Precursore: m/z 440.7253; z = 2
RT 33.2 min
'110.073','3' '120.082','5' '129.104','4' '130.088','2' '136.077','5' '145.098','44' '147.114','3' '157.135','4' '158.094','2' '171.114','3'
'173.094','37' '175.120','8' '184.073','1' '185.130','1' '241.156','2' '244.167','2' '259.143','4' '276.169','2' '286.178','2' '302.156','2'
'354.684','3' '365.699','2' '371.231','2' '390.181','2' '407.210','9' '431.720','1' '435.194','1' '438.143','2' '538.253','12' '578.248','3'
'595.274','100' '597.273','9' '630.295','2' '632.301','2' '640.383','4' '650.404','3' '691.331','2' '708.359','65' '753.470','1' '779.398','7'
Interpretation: TAIGMMTR
How sure: 99%
Alternative assignments: none found
Chemical formula: C35H65N11O11S2 | Monoisotopic mass: 879.4306 Da | Protein match: Protein VAC14 homolog (VAC14, Q08AM6) | Organism: Homo sapiens | Order taken from the database: none
Assignments:
a2 145.10
int AI-CO 157.14
y1-NH3 158.09
int IG 171.11
b2 173.09
y1 175.12
int AI 185.13
y2-NH3 259.14
y2 276.17
b3 286.18
int IGM 302.16
y6++ 354.68
y3-NH3 390.18
y3 407.21
prec-H2O++ 431.72
y4 538.25
y5-NH3 578.25
y5 595.27
y6-NH3 691.33
y6 708.36
y7 779.40

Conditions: Taxonomy: Homo sapiens. Precursors were fragmented using HCD.